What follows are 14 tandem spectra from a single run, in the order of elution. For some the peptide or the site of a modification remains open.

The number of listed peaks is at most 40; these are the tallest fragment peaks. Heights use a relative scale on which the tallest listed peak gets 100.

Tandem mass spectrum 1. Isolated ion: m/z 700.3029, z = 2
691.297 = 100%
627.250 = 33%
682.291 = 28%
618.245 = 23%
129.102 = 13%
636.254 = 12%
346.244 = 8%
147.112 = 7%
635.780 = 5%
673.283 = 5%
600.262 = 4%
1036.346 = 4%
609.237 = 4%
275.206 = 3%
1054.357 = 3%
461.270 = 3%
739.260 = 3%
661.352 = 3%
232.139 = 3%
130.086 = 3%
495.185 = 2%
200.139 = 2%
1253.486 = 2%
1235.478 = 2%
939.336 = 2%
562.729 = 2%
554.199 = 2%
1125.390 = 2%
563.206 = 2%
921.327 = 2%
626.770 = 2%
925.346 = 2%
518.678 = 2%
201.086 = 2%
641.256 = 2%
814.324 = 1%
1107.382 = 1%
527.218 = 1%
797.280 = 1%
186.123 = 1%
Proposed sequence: EAAGKEDAEDAKK and a calcium ion in place of two protons (+37.947 Da), position not fixed by the fragments
Conf.: very likely, 90%
Ion assignments:
691.297 = 100% "precursor-H2O++"
627.250 = 33% "b12++"
682.291 = 28% "?"
618.245 = 23% "b12-H2O++"
129.102 = 13% "y1-H2O"
636.254 = 12% "?"
346.244 = 8% "y3"
147.112 = 7% "y1"
635.780 = 5% "y12++"
673.283 = 5% "?"
600.262 = 4% "y11++"
1036.346 = 4% "b10-H2O"
609.237 = 4% "?"
275.206 = 3% "y2"
1054.357 = 3% "b10"
461.270 = 3% "y4"
739.260 = 3% "b7"
661.352 = 3% "y6"
232.139 = 3% "?"
130.086 = 3% "y1-NH3"
495.185 = 2% "?"
200.139 = 2% "int(AK)"
1253.486 = 2% "b12"
1235.478 = 2% "b12-H2O"
939.336 = 2% "b9"
562.729 = 2% "?"
554.199 = 2% "b11-H2O++"
1125.390 = 2% "b11"
563.206 = 2% "b11++"
921.327 = 2% "b9-H2O"
626.770 = 2% "y12-H2O++"
925.346 = 2% "y8-H2O"
518.678 = 2% "b10-H2O++"
201.086 = 2% "b2"
641.256 = 2% "?"
814.324 = 1% "y7"
1107.382 = 1% "b11-H2O"
527.218 = 1% "?"
797.280 = 1% "?"
186.123 = 1% "int(GK)"

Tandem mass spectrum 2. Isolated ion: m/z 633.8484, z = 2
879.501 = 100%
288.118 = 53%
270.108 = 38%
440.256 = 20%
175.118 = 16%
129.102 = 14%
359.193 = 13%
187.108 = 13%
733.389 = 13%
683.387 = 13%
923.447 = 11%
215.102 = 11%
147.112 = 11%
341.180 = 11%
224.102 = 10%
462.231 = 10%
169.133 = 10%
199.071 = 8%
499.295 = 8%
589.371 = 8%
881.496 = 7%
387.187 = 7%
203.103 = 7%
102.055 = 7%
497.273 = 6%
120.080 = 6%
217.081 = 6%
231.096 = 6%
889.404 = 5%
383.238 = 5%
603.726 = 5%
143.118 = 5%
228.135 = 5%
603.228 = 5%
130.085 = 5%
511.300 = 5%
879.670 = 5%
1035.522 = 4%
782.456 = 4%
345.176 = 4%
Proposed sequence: ESAVPVTAQHVK isolated at M+1
Conf.: near certain, 99%
Ion assignments:
879.501 = 100% "y8"
288.118 = 53% "b3"
270.108 = 38% "b3-H2O"
440.256 = 20% "y8++"
175.118 = 16% "?"
129.102 = 14% "y1-H2O"
359.193 = 13% "a4"
187.108 = 13% "?"
733.389 = 13% "?"
683.387 = 13% "y6"
923.447 = 11% "?"
215.102 = 11% "?"
147.112 = 11% "y1"
341.180 = 11% "?"
224.102 = 10% "?"
462.231 = 10% "?"
169.133 = 10% "?"
199.071 = 8% "b2-H2O"
499.295 = 8% "?"
589.371 = 8% "?"
881.496 = 7% "?"
387.187 = 7% "b4"
203.103 = 7% "?"
102.055 = 7% "a1"
497.273 = 6% "int(PVTAQ)"
120.080 = 6% "?"
217.081 = 6% "b2"
231.096 = 6% "?"
889.404 = 5% "?"
383.238 = 5% "y3"
603.726 = 5% "?"
143.118 = 5% "?"
228.135 = 5% "?"
603.228 = 5% "?"
130.085 = 5% "y1-NH3"
511.300 = 5% "y4"
879.670 = 5% "?"
1035.522 = 4% "?"
782.456 = 4% "y7"
345.176 = 4% "?"

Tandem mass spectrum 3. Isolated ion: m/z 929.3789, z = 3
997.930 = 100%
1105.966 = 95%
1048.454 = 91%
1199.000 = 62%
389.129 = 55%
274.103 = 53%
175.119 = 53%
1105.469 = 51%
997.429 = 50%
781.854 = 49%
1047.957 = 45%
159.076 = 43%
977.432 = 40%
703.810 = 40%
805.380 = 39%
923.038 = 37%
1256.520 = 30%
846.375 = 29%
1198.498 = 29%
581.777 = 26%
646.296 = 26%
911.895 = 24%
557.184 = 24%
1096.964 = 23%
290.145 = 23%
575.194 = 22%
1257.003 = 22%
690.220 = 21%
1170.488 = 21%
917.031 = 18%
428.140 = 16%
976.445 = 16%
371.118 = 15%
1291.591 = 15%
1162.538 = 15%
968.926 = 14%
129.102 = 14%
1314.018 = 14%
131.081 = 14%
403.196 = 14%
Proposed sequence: TGDDGEDTGNMEGVDEGKGDSGNKEDR isolated at M+2
Conf.: near certain, 99%
Ion assignments:
997.930 = 100% "y19++ isotope"
1105.966 = 95% "y21++ isotope"
1048.454 = 91% "y20++ isotope"
1199.000 = 62% "y23++ isotope"
389.129 = 55% "b4"
274.103 = 53% "b3"
175.119 = 53% "y1"
1105.469 = 51% "y21++"
997.429 = 50% "y19++"
781.854 = 49% "y15++"
1047.957 = 45% "y20++"
159.076 = 43% "b2"
977.432 = 40% "y9"
703.810 = 40% "y13++"
805.380 = 39% "y7"
923.038 = 37% "precursor-NH3+++"
1256.520 = 30% "?"
846.375 = 29% "y16++"
1198.498 = 29% "y23++"
581.777 = 26% "y11++"
646.296 = 26% "y12++"
911.895 = 24% "y17++"
557.184 = 24% "b6-H2O"
1096.964 = 23% "?"
290.145 = 23% "y2"
575.194 = 22% "b6"
1257.003 = 22% "?"
690.220 = 21% "b7"
1170.488 = 21% "?"
917.031 = 18% "?"
428.140 = 16% "b5-H2O"
976.445 = 16% "?"
371.118 = 15% "b4-H2O"
1291.591 = 15% "y12"
1162.538 = 15% "y11"
968.926 = 14% "y18++"
129.102 = 14% "?"
1314.018 = 14% "?"
131.081 = 14% "a2"
403.196 = 14% "y7++"

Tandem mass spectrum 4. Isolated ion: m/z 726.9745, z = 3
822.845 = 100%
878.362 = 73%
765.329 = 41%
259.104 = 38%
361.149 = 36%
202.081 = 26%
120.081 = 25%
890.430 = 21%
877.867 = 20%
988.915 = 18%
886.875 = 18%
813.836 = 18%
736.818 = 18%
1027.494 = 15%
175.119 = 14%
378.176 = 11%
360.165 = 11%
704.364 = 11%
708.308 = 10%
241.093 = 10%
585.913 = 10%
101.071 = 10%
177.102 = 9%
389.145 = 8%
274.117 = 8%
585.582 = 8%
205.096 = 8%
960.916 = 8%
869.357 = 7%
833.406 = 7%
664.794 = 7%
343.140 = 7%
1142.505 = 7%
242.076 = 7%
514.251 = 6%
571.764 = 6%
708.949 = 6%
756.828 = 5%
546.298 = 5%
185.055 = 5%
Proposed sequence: SNGFQN[Deamidated]GGSGEDHGEASQAATR isolated at M+1
Conf.: very likely, 90%
Ion assignments:
822.845 = 100% "y17++"
878.362 = 73% "y18-NH3++"
765.329 = 41% "y16++"
259.104 = 38% "b3"
361.149 = 36% "?"
202.081 = 26% "b2"
120.081 = 25% "imm. F"
890.430 = 21% "y9"
877.867 = 20% "y18-H2O++"
988.915 = 18% "y20++"
886.875 = 18% "y18++"
813.836 = 18% "y17-H2O++"
736.818 = 18% "y15++"
1027.494 = 15% "y10"
175.119 = 14% "y1"
378.176 = 11% "?"
360.165 = 11% "?"
704.364 = 11% "y7"
708.308 = 10% "y14++"
241.093 = 10% "b3-H2O"
585.913 = 10% "?"
101.071 = 10% "imm. Q"
177.102 = 9% "int(GF-CO)"
389.145 = 8% "b4-NH3"
274.117 = 8% "?"
585.582 = 8% "?"
205.096 = 8% "int(GF)"
960.916 = 8% "?"
869.357 = 7% "?"
833.406 = 7% "y8"
664.794 = 7% "y13++"
343.140 = 7% "?"
1142.505 = 7% "y11"
242.076 = 7% "b3-NH3"
514.251 = 6% "y10++"
571.764 = 6% "y11++"
708.949 = 6% "?"
756.828 = 5% "?"
546.298 = 5% "y5"
185.055 = 5% "b2-NH3"

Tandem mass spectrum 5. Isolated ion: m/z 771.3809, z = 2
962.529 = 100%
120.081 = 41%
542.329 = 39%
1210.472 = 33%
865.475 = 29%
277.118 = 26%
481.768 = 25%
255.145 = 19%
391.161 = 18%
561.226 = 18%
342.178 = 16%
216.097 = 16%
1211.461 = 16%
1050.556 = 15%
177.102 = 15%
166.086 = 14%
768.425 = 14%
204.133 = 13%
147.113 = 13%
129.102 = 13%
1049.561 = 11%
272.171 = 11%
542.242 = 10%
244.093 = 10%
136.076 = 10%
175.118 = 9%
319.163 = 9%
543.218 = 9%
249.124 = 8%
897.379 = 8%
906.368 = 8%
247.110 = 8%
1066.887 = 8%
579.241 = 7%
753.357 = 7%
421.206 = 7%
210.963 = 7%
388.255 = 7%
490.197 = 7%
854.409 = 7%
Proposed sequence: FENTSPPPEPGAIGK isolated at M+1
Conf.: very likely, 90%
Ion assignments:
962.529 = 100% "y10"
120.081 = 41% "imm. F"
542.329 = 39% "y6"
1210.472 = 33% "?"
865.475 = 29% "y9"
277.118 = 26% "b2"
481.768 = 25% "y10++"
255.145 = 19% "?"
391.161 = 18% "b3"
561.226 = 18% "b5-H2O"
342.178 = 16% "?"
216.097 = 16% "int(NT)"
1211.461 = 16% "?"
1050.556 = 15% "y11 isotope"
177.102 = 15% "?"
166.086 = 14% "?"
768.425 = 14% "y8"
204.133 = 13% "y2"
147.113 = 13% "y1"
129.102 = 13% "y1-H2O"
1049.561 = 11% "y11"
272.171 = 11% "?"
542.242 = 10% "?"
244.093 = 10% "int(EN)"
136.076 = 10% "?"
175.118 = 9% "?"
319.163 = 9% "?"
543.218 = 9% "?"
249.124 = 8% "a2"
897.379 = 8% "?"
906.368 = 8% "?"
247.110 = 8% "?"
1066.887 = 8% "?"
579.241 = 7% "b5"
753.357 = 7% "?"
421.206 = 7% "int(PPPE)"
210.963 = 7% "?"
388.255 = 7% "y4"
490.197 = 7% "?"
854.409 = 7% "?"

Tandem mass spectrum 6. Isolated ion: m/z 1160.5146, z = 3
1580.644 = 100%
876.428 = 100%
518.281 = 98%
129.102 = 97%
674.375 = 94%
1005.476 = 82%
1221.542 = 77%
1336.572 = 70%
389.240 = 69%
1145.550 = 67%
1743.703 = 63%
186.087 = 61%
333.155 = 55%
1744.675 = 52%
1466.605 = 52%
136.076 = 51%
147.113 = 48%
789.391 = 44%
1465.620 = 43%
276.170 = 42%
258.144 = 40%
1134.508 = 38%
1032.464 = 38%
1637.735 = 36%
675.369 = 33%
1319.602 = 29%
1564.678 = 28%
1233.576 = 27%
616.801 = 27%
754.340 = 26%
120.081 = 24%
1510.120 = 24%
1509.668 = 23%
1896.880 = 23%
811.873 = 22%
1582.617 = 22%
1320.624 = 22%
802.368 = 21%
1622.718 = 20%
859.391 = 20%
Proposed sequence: ANFKPSNSEGLSSSTGGLYDEDSEESDGVELEK isolated at M+2
Conf.: very likely, 95%
Ion assignments:
1580.644 = 100% "y14"
876.428 = 100% "y8"
518.281 = 98% "y4"
129.102 = 97% "y1-H2O"
674.375 = 94% "y6"
1005.476 = 82% "y9"
1221.542 = 77% "y11"
1336.572 = 70% "y12"
389.240 = 69% "y3"
1145.550 = 67% "b11"
1743.703 = 63% "y15"
186.087 = 61% "b2"
333.155 = 55% "b3"
1744.675 = 52% "?"
1466.605 = 52% "?"
136.076 = 51% "imm. Y"
147.113 = 48% "y1"
789.391 = 44% "y7"
1465.620 = 43% "y13"
276.170 = 42% "int(FK)"
258.144 = 40% "y2-H2O"
1134.508 = 38% "y10"
1032.464 = 38% "b10"
1637.735 = 36% "y31-H2O++"
675.369 = 33% "?"
1319.602 = 29% "b13"
1564.678 = 28% "y30-NH3++"
1233.576 = 27% "?"
616.801 = 27% "b12++"
754.340 = 26% "?"
120.081 = 24% "imm. F"
1510.120 = 24% "?"
1509.668 = 23% "?"
1896.880 = 23% "?"
811.873 = 22% "?"
1582.617 = 22% "?"
1320.624 = 22% "?"
802.368 = 21% "b17-H2O++"
1622.718 = 20% "?"
859.391 = 20% "y8-NH3"

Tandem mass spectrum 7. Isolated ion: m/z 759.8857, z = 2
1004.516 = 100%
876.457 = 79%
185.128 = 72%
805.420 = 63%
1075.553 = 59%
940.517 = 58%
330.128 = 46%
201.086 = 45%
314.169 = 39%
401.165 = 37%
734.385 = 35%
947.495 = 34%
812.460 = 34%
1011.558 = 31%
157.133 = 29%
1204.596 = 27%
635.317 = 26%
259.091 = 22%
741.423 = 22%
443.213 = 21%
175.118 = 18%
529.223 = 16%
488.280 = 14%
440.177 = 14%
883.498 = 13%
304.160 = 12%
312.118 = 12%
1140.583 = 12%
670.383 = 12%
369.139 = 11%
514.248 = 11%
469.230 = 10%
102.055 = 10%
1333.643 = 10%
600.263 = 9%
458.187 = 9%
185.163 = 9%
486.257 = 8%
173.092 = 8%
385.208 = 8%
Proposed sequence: IAEEAGAAAVM[Oxidation]ALER isolated at M+1
Conf.: near certain, 99%
Ion assignments:
1004.516 = 100% "y10"
876.457 = 79% "y8"
185.128 = 72% "b2"
805.420 = 63% "y7"
1075.553 = 59% "y11"
940.517 = 58% "y10-CH4SO"
330.128 = 46% "int(AEE)"
201.086 = 45% "int(AE)"
314.169 = 39% "b3"
401.165 = 37% "int(AEEA)"
734.385 = 35% "y6"
947.495 = 34% "y9"
812.460 = 34% "y8-CH4SO"
1011.558 = 31% "y11-CH4SO"
157.133 = 29% "a2"
1204.596 = 27% "y12"
635.317 = 26% "y5"
259.091 = 22% "int(EE)"
741.423 = 22% "y7-CH4SO"
443.213 = 21% "b4"
175.118 = 18% "y1"
529.223 = 16% "?"
488.280 = 14% "y4"
440.177 = 14% "?"
883.498 = 13% "y9-CH4SO"
304.160 = 12% "y2"
312.118 = 12% "int(AEE-H2O)"
1140.583 = 12% "?"
670.383 = 12% "y6-CH4SO"
369.139 = 11% "?"
514.248 = 11% "b5"
469.230 = 10% "?"
102.055 = 10% "imm. E"
1333.643 = 10% "y13"
600.263 = 9% "?"
458.187 = 9% "?"
185.163 = 9% "?"
486.257 = 8% "a5"
173.092 = 8% "int(AE-CO)"
385.208 = 8% "?"

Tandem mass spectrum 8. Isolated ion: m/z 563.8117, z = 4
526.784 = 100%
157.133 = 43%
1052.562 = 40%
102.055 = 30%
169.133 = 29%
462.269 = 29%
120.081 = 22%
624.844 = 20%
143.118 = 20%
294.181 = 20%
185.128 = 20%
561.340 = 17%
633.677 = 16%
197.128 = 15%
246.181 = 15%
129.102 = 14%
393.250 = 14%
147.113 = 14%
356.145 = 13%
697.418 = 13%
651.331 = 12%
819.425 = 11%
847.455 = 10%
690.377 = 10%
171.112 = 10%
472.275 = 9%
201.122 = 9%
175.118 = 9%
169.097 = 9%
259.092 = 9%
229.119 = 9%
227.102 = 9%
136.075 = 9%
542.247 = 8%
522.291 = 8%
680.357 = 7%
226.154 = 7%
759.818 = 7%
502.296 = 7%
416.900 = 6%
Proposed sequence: ALPAPPVVEEPVPEEPKPEVK isolated at M+1
Conf.: very likely, 90%
Ion assignments:
526.784 = 100% "y9++"
157.133 = 43% "a2"
1052.562 = 40% "y9"
102.055 = 30% "imm. E"
169.133 = 29% "int(PV-CO)"
462.269 = 29% "int(PAPPV)"
120.081 = 22% "?"
624.844 = 20% "y11++"
143.118 = 20% "?"
294.181 = 20% "int(PPV)"
185.128 = 20% "b2"
561.340 = 17% "int(PAPPVV)"
633.677 = 16% "y17+++"
197.128 = 15% "int(PV)"
246.181 = 15% "y2"
129.102 = 14% "y1-H2O"
393.250 = 14% "int(PPVV)"
147.113 = 14% "y1"
356.145 = 13% "int(EEP)"
697.418 = 13% "y6"
651.331 = 12% "int(PPVVEE)"
819.425 = 11% "?"
847.455 = 10% "?"
690.377 = 10% "?"
171.112 = 10% "?"
472.275 = 9% "y4"
201.122 = 9% "int(VE-CO)"
175.118 = 9% "?"
169.097 = 9% "int(PA)"
259.092 = 9% "int(EE)"
229.119 = 9% "int(VE)"
227.102 = 9% "int(EP)"
136.075 = 9% "?"
542.247 = 8% "?"
522.291 = 8% "int(PPVVE)"
680.357 = 7% "y12-H2O++"
226.154 = 7% "int(PK)"
759.818 = 7% "?"
502.296 = 7% "?"
416.900 = 6% "y11+++"

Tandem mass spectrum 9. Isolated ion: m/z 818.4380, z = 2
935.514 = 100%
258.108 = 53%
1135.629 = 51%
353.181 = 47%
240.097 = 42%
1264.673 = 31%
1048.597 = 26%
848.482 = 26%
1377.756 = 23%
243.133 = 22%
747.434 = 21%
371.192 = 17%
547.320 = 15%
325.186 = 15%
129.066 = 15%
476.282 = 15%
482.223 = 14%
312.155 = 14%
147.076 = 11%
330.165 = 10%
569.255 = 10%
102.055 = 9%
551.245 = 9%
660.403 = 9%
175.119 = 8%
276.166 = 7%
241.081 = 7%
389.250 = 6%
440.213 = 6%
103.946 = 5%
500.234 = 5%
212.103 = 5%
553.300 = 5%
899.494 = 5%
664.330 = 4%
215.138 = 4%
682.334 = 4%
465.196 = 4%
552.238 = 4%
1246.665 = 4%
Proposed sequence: EQLESISTSLASLTR isolated at M+1
Conf.: near certain, 99%
Ion assignments:
935.514 = 100% "y9"
258.108 = 53% "b2"
1135.629 = 51% "y11"
353.181 = 47% "b3-H2O"
240.097 = 42% "b2-H2O"
1264.673 = 31% "y12"
1048.597 = 26% "y10"
848.482 = 26% "y8"
1377.756 = 23% "y13"
243.133 = 22% "int(LE)"
747.434 = 21% "y7"
371.192 = 17% "b3"
547.320 = 15% "y5"
325.186 = 15% "?"
129.066 = 15% "?"
476.282 = 15% "y4"
482.223 = 14% "b4-H2O"
312.155 = 14% "int(LES-H2O)"
147.076 = 11% "?"
330.165 = 10% "int(LES)"
569.255 = 10% "b5-H2O"
102.055 = 9% "a1"
551.245 = 9% "?"
660.403 = 9% "y6"
175.119 = 8% "y1"
276.166 = 7% "y2"
241.081 = 7% "b2-NH3"
389.250 = 6% "y3"
440.213 = 6% "?"
103.946 = 5% "?"
500.234 = 5% "b4"
212.103 = 5% "?"
553.300 = 5% "?"
899.494 = 5% "?"
664.330 = 4% "?"
215.138 = 4% "int(LT)"
682.334 = 4% "b6-H2O"
465.196 = 4% "?"
552.238 = 4% "?"
1246.665 = 4% "y12-H2O"

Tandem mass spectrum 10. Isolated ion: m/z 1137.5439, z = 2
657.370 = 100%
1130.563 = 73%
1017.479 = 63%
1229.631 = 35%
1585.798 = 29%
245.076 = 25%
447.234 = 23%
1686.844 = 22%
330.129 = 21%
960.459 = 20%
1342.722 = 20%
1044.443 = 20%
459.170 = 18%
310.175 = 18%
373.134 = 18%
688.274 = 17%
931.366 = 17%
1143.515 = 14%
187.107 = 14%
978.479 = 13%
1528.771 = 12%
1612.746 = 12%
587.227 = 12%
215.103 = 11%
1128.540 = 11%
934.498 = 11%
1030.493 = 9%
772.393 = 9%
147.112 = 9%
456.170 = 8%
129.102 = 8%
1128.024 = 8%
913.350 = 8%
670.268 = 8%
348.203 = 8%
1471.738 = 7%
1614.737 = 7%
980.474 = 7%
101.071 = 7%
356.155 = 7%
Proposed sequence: DVDEQTGGELVLGGMDPLHYK isolated at M+1
Conf.: near certain, 99%
Ion assignments:
657.370 = 100% "y5"
1130.563 = 73% "y10"
1017.479 = 63% "y9"
1229.631 = 35% "y11"
1585.798 = 29% "y15"
245.076 = 25% "int(DE)"
447.234 = 23% "y3"
1686.844 = 22% "y16"
330.129 = 21% "b3"
960.459 = 20% "y8"
1342.722 = 20% "y12"
1044.443 = 20% "b10"
459.170 = 18% "b4"
310.175 = 18% "y2"
373.134 = 18% "int(DEQ)"
688.274 = 17% "b6"
931.366 = 17% "b9"
1143.515 = 14% "b11"
187.107 = 14% "a2"
978.479 = 13% "?"
1528.771 = 12% "y14"
1612.746 = 12% "?"
587.227 = 12% "b5"
215.103 = 11% "b2"
1128.540 = 11% "?"
934.498 = 11% "?"
1030.493 = 9% "?"
772.393 = 9% "y6"
147.112 = 9% "y1"
456.170 = 8% "?"
129.102 = 8% "y1-H2O"
1128.024 = 8% "precursor-H2O++"
913.350 = 8% "b9-H2O"
670.268 = 8% "b6-H2O"
348.203 = 8% "int(PLH)"
1471.738 = 7% "?"
1614.737 = 7% "?"
980.474 = 7% "?"
101.071 = 7% "imm. Q"
356.155 = 7% "?"

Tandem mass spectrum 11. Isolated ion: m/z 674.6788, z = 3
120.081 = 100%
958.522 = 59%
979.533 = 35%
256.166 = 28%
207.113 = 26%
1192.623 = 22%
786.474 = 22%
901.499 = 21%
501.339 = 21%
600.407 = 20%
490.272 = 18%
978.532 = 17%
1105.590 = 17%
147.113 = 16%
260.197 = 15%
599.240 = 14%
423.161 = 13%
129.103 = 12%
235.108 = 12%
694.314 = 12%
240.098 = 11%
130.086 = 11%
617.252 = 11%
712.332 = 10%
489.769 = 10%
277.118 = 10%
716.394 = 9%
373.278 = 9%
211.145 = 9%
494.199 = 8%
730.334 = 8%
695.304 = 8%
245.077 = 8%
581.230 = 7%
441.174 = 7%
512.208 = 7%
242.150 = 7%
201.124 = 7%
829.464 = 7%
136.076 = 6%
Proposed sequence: EQNSASIVSFGDGEVGAILK isolated at M+1
Conf.: near certain, 99%
Ion assignments:
120.081 = 100% "imm. F"
958.522 = 59% "y10"
979.533 = 35% "?"
256.166 = 28% "?"
207.113 = 26% "int(SF-CO)"
1192.623 = 22% "y12"
786.474 = 22% "y8"
901.499 = 21% "y9"
501.339 = 21% "y5"
600.407 = 20% "y6"
490.272 = 18% "?"
978.532 = 17% "?"
1105.590 = 17% "y11"
147.113 = 16% "y1"
260.197 = 15% "y2"
599.240 = 14% "b6-H2O"
423.161 = 13% "?"
129.103 = 12% "y1-H2O"
235.108 = 12% "int(SF)"
694.314 = 12% "?"
240.098 = 11% "b2-H2O"
130.086 = 11% "y1-NH3"
617.252 = 11% "b6"
712.332 = 10% "b7-H2O"
489.769 = 10% "?"
277.118 = 10% "?"
716.394 = 9% "?"
373.278 = 9% "y3"
211.145 = 9% "?"
494.199 = 8% "?"
730.334 = 8% "b7"
695.304 = 8% "?"
245.077 = 8% "?"
581.230 = 7% "?"
441.174 = 7% "b4-H2O"
512.208 = 7% "b5-H2O"
242.150 = 7% "int(GAI)"
201.124 = 7% "int(SI)"
829.464 = 7% "?"
136.076 = 6% "?"

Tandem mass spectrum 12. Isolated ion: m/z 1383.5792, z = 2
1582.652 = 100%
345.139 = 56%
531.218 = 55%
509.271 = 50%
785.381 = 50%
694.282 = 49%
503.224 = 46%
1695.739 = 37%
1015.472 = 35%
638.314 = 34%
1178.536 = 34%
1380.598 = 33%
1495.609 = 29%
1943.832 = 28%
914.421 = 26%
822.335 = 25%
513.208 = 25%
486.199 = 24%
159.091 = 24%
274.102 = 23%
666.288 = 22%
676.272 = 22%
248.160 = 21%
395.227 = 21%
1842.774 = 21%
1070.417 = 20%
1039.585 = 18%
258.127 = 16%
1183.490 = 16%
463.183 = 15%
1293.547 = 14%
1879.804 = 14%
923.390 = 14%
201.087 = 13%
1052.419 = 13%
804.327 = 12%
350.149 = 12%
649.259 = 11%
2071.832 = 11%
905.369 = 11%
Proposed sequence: SGEAWYQTM[Oxidation]ISDSDYTEFENFTK isolated at M+1
Conf.: near certain, 99%
Ion assignments:
1582.652 = 100% "y13"
345.139 = 56% "b4"
531.218 = 55% "b5"
509.271 = 50% "y4"
785.381 = 50% "y6"
694.282 = 49% "b6"
503.224 = 46% "a5"
1695.739 = 37% "y14"
1015.472 = 35% "y8"
638.314 = 34% "y5"
1178.536 = 34% "y9"
1380.598 = 33% "y11"
1495.609 = 29% "y12"
1943.832 = 28% "y16"
914.421 = 26% "y7"
822.335 = 25% "b7"
513.208 = 25% "b5-H2O"
486.199 = 24% "?"
159.091 = 24% "imm. W"
274.102 = 23% "b3"
666.288 = 22% "a6"
676.272 = 22% "b6-H2O"
248.160 = 21% "y2"
395.227 = 21% "y3"
1842.774 = 21% "y15"
1070.417 = 20% "b9"
1039.585 = 18% "?"
258.127 = 16% "?"
1183.490 = 16% "b10"
463.183 = 15% "int(M[Oxidation]ISD)"
1293.547 = 14% "y10"
1879.804 = 14% "?"
923.390 = 14% "b8"
201.087 = 13% "int(EA)"
1052.419 = 13% "b9-H2O"
804.327 = 12% "b7-H2O"
350.149 = 12% "int(WY)"
649.259 = 11% "?"
2071.832 = 11% "?"
905.369 = 11% "b8-H2O"

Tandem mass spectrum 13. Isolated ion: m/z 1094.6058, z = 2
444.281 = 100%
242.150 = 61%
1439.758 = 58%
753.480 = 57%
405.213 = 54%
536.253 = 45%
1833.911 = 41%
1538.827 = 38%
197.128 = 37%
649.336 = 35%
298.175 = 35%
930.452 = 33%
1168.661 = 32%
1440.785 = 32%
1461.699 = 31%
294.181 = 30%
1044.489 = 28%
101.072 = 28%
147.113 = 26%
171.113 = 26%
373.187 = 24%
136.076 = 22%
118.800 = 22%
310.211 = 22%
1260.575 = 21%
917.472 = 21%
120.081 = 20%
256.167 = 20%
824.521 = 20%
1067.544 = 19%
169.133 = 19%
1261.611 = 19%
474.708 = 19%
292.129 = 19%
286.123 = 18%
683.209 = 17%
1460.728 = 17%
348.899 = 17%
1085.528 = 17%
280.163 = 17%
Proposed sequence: IYQMLVNGVGTWAPVLPVTK isolated at M+2
Conf.: toss-up, 55%
Close rivals: IYQMLVN[Deamidated]GVGTWAPVLPVTK isolated at M+1, long shot, 35%
A deamidated peptide is hard to tell from a heavier isotope of the unmodified one.
Ion assignments, assuming the first:
444.281 = 100% "y4"
242.150 = 61% "?"
1439.758 = 58% "?"
753.480 = 57% "y7"
405.213 = 54% "b3"
536.253 = 45% "b4"
1833.911 = 41% "?"
1538.827 = 38% "?"
197.128 = 37% "?"
649.336 = 35% "b5"
298.175 = 35% "int(PVT)"
930.452 = 33% "?"
1168.661 = 32% "y11"
1440.785 = 32% "?"
1461.699 = 31% "?"
294.181 = 30% "?"
1044.489 = 28% "?"
101.072 = 28% "imm. Q"
147.113 = 26% "y1"
171.113 = 26% "?"
373.187 = 24% "int(QML)"
136.076 = 22% "imm. Y"
118.800 = 22% "?"
310.211 = 22% "int(PVL)"
1260.575 = 21% "?"
917.472 = 21% "?"
120.081 = 20% "?"
256.167 = 20% "?"
824.521 = 20% "y8"
1067.544 = 19% "?"
169.133 = 19% "?"
1261.611 = 19% "?"
474.708 = 19% "?"
292.129 = 19% "?"
286.123 = 18% "?"
683.209 = 17% "?"
1460.728 = 17% "?"
348.899 = 17% "?"
1085.528 = 17% "?"
280.163 = 17% "int(PVT-H2O)"

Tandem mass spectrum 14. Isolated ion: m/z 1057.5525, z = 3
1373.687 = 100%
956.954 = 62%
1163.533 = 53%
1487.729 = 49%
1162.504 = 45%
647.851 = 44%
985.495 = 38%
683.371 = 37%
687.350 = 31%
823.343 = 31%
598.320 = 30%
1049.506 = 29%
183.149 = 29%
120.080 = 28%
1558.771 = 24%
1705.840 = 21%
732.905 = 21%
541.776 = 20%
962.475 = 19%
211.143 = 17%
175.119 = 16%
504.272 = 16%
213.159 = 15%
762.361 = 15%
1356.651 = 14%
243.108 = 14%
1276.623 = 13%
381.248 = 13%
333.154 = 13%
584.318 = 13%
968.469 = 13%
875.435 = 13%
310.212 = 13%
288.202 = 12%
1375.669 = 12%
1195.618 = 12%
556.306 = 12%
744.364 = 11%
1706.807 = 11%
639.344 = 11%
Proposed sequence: LVNQTTAEQPIVAVFANPLNSSLEESEIR isolated at M+1
Conf.: near certain, 99%
Ion assignments:
1373.687 = 100% "y12"
956.954 = 62% "?"
1163.533 = 53% "y10"
1487.729 = 49% "y13"
1162.504 = 45% "?"
647.851 = 44% "?"
985.495 = 38% "b9"
683.371 = 37% "?"
687.350 = 31% "y12++"
823.343 = 31% "?"
598.320 = 30% "?"
1049.506 = 29% "y9"
183.149 = 29% "int(PI-CO)"
120.080 = 28% "imm. F"
1558.771 = 24% "y14"
1705.840 = 21% "y15"
732.905 = 21% "?"
541.776 = 20% "?"
962.475 = 19% "y8"
211.143 = 17% "int(PI)"
175.119 = 16% "y1"
504.272 = 16% "y4"
213.159 = 15% "b2"
762.361 = 15% "y6"
1356.651 = 14% "y12-NH3"
243.108 = 14% "int(NQ)"
1276.623 = 13% "y11"
381.248 = 13% "int(PIVA)"
333.154 = 13% "int(FAN)"
584.318 = 13% "?"
968.469 = 13% "b9-NH3"
875.435 = 13% "y7"
310.212 = 13% "int(PIV)"
288.202 = 12% "y2"
1375.669 = 12% "?"
1195.618 = 12% "b11"
556.306 = 12% "b5"
744.364 = 11% "y13++"
1706.807 = 11% "?"
639.344 = 11% "b6-H2O"

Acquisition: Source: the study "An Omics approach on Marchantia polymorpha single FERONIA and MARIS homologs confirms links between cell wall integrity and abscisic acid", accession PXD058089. The origin of the sample is Marchantia polymorpha. Sample conditions: run type: fraction series; material: thallus with rhizoids; pooled conditions: Tak-1, Tak-2, Mpfer-1, Mpmri-1; extract: strong cation exchange fractionation; fraction: SCX fraction 5. The enzyme used for digestion was trypsin. Fragmentation by HCD; spectra measured on Q Exactive Plus.